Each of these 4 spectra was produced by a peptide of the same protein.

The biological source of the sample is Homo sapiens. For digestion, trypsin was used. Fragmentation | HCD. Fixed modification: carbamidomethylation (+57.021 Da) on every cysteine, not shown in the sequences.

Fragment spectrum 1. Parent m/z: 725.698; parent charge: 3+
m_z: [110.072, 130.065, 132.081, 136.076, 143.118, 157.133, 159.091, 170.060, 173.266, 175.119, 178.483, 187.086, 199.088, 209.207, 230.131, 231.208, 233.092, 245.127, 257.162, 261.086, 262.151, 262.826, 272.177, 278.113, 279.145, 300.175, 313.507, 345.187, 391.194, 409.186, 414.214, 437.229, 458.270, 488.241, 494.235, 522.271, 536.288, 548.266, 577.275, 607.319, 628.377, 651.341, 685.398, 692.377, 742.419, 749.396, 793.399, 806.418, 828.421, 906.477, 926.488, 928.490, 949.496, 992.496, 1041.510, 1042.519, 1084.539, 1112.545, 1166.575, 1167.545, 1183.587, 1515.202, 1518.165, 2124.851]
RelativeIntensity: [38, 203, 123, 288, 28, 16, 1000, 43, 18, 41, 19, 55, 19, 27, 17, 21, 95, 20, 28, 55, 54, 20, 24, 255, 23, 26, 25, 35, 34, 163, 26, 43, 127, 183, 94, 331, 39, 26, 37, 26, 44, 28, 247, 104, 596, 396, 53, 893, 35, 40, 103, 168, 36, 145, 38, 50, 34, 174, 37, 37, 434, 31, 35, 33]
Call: YNLWLHVDAAWGGGLLM[Oxidation]SR - very strong, 99%
Explained peaks: 110.072 is imm(H) | 136.076 is imm(Y) | 159.091 is imm(W) | 175.119 is y1 | 245.127 is y2-NH3 | 261.086 is b2-NH3 | 262.151 is y2 | 278.113 is b2 | 345.187 is y3-CH4SO | 391.194 is b3 | 409.186 is y3 | 414.214 is b6++ | 437.229 is int WLH | 458.270 is y4-CH4SO | 488.241 is y9-NH3++ | 522.271 is y4 | 548.266 is b9-NH3++ | 577.275 is b4 | 628.377 is y6-CH4SO | 685.398 is y7-CH4SO | 692.377 is y6 | 742.419 is y8-CH4SO | 749.396 is y7 | 806.418 is y8 | 926.488 is b7 | 949.496 is y17++ | 992.496 is y9 | 1041.510 is b8 | 1042.519 is b8 iso1 | 1112.545 is b9 | 1183.587 is b10

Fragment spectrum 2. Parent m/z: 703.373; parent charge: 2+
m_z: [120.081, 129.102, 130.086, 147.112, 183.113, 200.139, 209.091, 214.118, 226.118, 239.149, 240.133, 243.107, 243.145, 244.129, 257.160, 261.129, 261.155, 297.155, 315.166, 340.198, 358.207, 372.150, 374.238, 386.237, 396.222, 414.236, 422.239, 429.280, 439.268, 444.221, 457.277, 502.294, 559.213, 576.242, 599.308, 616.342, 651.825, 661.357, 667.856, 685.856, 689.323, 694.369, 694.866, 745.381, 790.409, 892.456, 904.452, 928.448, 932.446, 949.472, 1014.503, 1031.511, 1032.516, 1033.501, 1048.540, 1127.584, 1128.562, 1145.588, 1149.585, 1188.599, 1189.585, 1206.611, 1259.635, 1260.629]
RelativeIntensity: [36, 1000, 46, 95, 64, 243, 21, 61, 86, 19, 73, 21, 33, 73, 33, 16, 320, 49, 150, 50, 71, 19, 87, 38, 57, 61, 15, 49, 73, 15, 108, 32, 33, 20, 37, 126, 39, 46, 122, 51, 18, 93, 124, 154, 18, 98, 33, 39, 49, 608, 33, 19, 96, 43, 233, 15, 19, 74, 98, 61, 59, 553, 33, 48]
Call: AKGTVGFENQINK - very strong, 99%
Explained peaks: 120.081 is imm(F) | 129.102 is y1-H2O | 130.086 is y1-NH3 | 147.112 is y1 | 183.113 is b2-NH3 | 200.139 is b2 | 239.149 is b3-H2O | 240.133 is b3-NH3 | 243.107 is int NQ | 243.145 is y2-H2O | 244.129 is y2-NH3 | 257.160 is b3 | 261.155 is y2 | 315.166 is int GTVG | 340.198 is b4-H2O | 358.207 is b4 | 372.150 is int ENQ | 374.238 is y3 | 386.237 is int KGTV | 429.280 is a5 | 439.268 is b5-H2O | 444.221 is b9-NH3++ | 457.277 is b5 | 502.294 is y4 | 599.308 is y5-NH3 | 616.342 is y5 | 661.357 is b7 | 667.856 is y12++ | 694.369 is precursor-H2O++ | 694.866 is precursor-NH3++ | 745.381 is y6 | 790.409 is b8 | 892.456 is y7 | 904.452 is b9 | 932.446 is y8-NH3 | 949.472 is y8 | 1014.503 is b10-H2O | 1031.511 is y9-NH3 | 1032.516 is b10 | 1048.540 is y9 | 1127.584 is b11-H2O | 1128.562 is b11-NH3 | 1145.588 is b11 | 1149.585 is y10 | 1188.599 is y11-H2O | 1189.585 is y11-NH3 | 1206.611 is y11 | 1259.635 is b12 | 1260.629 is b12 iso1

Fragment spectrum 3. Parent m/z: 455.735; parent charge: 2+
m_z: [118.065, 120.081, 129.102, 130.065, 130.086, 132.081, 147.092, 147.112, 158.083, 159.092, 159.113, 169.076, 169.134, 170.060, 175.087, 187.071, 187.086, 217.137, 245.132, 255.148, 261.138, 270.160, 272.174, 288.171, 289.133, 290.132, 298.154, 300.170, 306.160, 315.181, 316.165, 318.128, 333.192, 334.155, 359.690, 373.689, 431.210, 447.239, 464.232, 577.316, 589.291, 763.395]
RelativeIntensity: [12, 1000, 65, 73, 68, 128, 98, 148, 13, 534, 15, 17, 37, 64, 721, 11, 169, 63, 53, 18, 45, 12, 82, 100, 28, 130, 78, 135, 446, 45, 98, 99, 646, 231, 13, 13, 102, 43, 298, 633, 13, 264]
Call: FWLMWK - very strong, 99%
Explained peaks: 120.081 is imm(F) | 129.102 is y1-H2O | 130.086 is y1-NH3 | 147.112 is y1 | 159.092 is imm(W) | 217.137 is int LM-CO | 245.132 is int LM | 272.174 is int WL-CO | 290.132 is int MW-CO | 300.170 is int WL | 306.160 is a2 | 315.181 is y2-H2O | 316.165 is y2-NH3 | 318.128 is int MW | 333.192 is y2 | 334.155 is b2 | 373.689 is y5-NH3++ | 431.210 is int WLM | 447.239 is b3 | 464.232 is y3 | 577.316 is y4 | 763.395 is y5

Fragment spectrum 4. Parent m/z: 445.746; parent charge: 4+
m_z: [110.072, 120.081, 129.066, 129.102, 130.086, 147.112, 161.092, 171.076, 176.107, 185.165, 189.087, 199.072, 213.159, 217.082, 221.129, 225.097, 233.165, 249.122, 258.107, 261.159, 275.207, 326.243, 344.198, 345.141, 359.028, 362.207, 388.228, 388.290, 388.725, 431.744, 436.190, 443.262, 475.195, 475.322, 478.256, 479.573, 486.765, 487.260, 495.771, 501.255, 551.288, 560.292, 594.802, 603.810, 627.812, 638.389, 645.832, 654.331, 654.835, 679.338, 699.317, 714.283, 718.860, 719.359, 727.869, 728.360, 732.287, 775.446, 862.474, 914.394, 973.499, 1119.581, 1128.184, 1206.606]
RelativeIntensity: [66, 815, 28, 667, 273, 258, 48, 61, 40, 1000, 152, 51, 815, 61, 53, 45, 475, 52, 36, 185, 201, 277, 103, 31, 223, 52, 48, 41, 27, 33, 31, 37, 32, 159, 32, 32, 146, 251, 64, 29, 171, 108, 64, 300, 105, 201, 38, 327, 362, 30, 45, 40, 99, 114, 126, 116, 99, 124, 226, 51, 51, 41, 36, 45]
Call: LVLFTSEQSHYSIKK - very strong, 99%
Explained peaks: 110.072 is imm(H) | 120.081 is imm(F) | 129.102 is y1-H2O | 130.086 is y1-NH3 | 147.112 is y1 | 161.092 is int TS-CO | 171.076 is int TS-H2O | 185.165 is a2 | 189.087 is int TS | 199.072 is int SE-H2O | 213.159 is b2 | 217.082 is int SE | 221.129 is int FT-CO | 225.097 is int SH | 233.165 is int LF-CO | 249.122 is int FT | 258.107 is int EQ | 261.159 is int LF | 275.207 is y2 | 326.243 is b3 | 344.198 is int LFT-H2O | 345.141 is int SEQ | 362.207 is int LFT | 388.228 is y6++ | 388.290 is y3 | 431.744 is y7++ | 475.195 is int SHYS | 475.322 is y4 | 486.765 is y8-H2O++ | 487.260 is y8-NH3++ | 495.771 is y8++ | 551.288 is y9-H2O++ | 560.292 is y9++ | 594.802 is y10-H2O++ | 603.810 is y10++ | 638.389 is y5 | 654.331 is y11++ | 654.835 is y11++ iso1 | 718.860 is y12-H2O++ | 719.359 is y12-NH3++ | 727.869 is y12++ | 775.446 is y6 | 862.474 is y7 | 973.499 is y8-NH3 | 1119.581 is y9 | 1206.606 is y10

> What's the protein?
Glutamate decarboxylase 1 (GAD1, Q99259).

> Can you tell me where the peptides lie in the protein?
LVLFTSEQSHYSIKK (282-296), YNLWLHVDAAWGGGLLMSR (366-384), FWLMWK (464-469), AKGTVGFENQINK (470-482).

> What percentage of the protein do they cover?
9% coverage, from 53 of 594 residues.